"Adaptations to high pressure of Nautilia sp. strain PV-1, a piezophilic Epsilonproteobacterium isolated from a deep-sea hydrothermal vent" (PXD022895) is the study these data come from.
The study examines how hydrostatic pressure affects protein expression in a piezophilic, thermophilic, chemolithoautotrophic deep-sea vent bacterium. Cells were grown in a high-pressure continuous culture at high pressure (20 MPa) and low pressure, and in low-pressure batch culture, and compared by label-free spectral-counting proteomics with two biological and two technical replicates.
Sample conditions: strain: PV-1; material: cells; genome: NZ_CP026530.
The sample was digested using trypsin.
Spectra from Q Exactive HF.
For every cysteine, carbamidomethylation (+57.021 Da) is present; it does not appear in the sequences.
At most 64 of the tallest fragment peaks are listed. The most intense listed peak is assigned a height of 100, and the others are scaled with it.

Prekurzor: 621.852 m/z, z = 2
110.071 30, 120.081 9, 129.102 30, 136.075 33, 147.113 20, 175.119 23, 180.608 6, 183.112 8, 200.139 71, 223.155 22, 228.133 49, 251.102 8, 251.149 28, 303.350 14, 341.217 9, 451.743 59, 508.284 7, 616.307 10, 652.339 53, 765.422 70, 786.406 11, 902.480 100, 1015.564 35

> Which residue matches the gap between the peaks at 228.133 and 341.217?
Subtraction gives 113.084, which matches the residue mass of leucine or isoleucine (L/I) (113.084).

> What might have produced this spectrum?
NIIHISNLYR - confident, 99%

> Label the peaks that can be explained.
110.071 [immonium H], 136.075 [immonium Y], 175.119 [y1], 200.139 [a2], 223.155 [internal IH-CO], 228.133 [b2], 251.149 [internal IH], 341.217 [b3], 451.743 [y7²⁺], 508.284 [y8²⁺], 652.339 [y5], 765.422 [y6], 902.480 [y7], 1015.564 [y8]